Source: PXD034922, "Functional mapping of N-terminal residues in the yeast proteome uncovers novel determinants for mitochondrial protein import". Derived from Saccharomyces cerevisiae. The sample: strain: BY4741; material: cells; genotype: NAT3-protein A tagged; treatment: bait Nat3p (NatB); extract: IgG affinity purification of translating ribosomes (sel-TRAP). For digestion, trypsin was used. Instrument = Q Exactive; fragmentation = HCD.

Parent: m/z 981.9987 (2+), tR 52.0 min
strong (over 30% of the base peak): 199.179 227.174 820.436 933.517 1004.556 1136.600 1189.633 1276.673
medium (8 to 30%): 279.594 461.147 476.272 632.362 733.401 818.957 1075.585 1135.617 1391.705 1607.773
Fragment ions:
* 476.27 = y4
* 632.36 = y6 +GV
* 733.40 = y7 +T
* 820.44 = y8 +S
* 933.52 = y9 +L
* 1004.56 = y10 +A
* 1075.59 = y11 +A
* 1189.63 = y13 +GG
* 1276.67 = y14 +S
* 1391.71 = y15 +D
* 1607.77 = y17 +SE
* 227.17 = b2 +LL
* 199.18 = a2
* 461.15 = int ESED
Call: LLESEDSGGAALSTGVTDLK [0.99]
Modifications: none
Elemental formula: C82H139N21O34
Calculated monoisotopic mass: 1961.9793 Da
Share of listed intensity explained: 88%
Bonds covered: 12 of 19
Protein: Pre-mRNA-splicing factor CEF1 (CEF1, Q03654)
Protein positions: 105-124